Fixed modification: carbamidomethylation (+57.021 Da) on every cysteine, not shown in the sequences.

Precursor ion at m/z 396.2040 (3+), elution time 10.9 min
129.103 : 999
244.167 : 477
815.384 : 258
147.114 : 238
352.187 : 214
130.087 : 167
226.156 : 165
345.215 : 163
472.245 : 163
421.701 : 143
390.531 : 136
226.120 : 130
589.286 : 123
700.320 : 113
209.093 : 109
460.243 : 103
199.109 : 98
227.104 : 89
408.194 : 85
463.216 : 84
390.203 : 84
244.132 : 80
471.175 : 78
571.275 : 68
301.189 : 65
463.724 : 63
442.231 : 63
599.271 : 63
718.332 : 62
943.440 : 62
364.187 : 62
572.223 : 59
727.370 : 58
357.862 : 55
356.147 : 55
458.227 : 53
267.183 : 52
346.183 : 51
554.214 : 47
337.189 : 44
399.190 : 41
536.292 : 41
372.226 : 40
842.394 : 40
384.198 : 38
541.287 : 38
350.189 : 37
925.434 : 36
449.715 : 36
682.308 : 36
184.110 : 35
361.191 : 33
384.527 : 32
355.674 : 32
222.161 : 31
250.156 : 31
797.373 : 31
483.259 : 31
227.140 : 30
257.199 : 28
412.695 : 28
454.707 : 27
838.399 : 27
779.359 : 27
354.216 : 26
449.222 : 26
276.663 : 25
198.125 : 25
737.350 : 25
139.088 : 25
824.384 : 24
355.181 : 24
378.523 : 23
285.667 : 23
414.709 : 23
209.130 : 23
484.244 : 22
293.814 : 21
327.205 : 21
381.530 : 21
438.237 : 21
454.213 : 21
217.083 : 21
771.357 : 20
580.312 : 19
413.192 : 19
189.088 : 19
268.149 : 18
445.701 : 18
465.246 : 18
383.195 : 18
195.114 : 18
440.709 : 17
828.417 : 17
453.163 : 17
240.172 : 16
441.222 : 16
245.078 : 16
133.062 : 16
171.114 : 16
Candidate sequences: {"DKKPEEDTPK": "secure"}
Modified residues: none | Calculated mass: 1185.5877 Da | Error: +2.1 ppm | Share of listed intensity explained: 75% | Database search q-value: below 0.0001 | Species: Trichoplusia ni | Residues the ladder does not order: none
Peak identities:
| m/z | ion |
|---|---|
| 129.103 | y1-H2O |
| 130.087 | y1-NH3 |
| 147.114 | y1 |
| 171.114 | int(TP-CO) |
| 189.088 | int(DT-CO) |
| 199.109 | int(TP) |
| 217.083 | int(DT) |
| 226.120 | b2-H2O |
| 226.156 | y2-H2O |
| 227.104 | b2-NH3 |
| 227.140 | y2-NH3 |
| 244.132 | b2 |
| 244.167 | y2 |
| 245.078 | int(ED) |
| 257.199 | int(KK) |
| 327.205 | y3-H2O |
| 345.215 | y3 |
| 354.216 | b3-H2O |
| 355.181 | b6-H2O++ |
| 355.674 | b6-NH3++ |
| 356.147 | int(PEE) |
| 357.862 | y9+++ |
| 364.187 | b6++ |
| 372.226 | b3 |
| 390.203 | prec-H2O+++ |
| 390.531 | prec-NH3+++ |
| 399.190 | y7-H2O++ |
| 408.194 | y7++ |
| 412.695 | b7-H2O++ |
| 413.192 | b7-NH3++ |
| 421.701 | b7++ |
| 442.231 | y4-H2O |
| 460.243 | y4 |
| 463.216 | b8-H2O++ |
| 471.175 | int(PEED) |
| 472.245 | y8++ |
| 484.244 | int(KPEE) |
| 536.292 | y9++ |
| 571.275 | y5-H2O |
| 572.223 | int(PEEDT) |
| 580.312 | b5-H2O |
| 589.286 | y5 |
| 700.320 | y6-H2O |
| 718.332 | y6 |
| 727.370 | b6 |
| 797.373 | y7-H2O |
| 815.384 | y7 |
| 824.384 | b7-H2O |
| 842.394 | b7 |
| 925.434 | b8-H2O |
| 943.440 | b8 |

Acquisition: Sample species: Trichoplusia ni. Recorded for this sample: strain: High Five cells; material: purified recombinant human UBR4/KCMF1/CALM1 complex with copurified insect proteins; extract: HisTrap affinity and size-exclusion purification. Peptides were produced with trypsin as the protease. The instrument in this experiment was Orbitrap Exploris 480; ions were fragmented by HCD.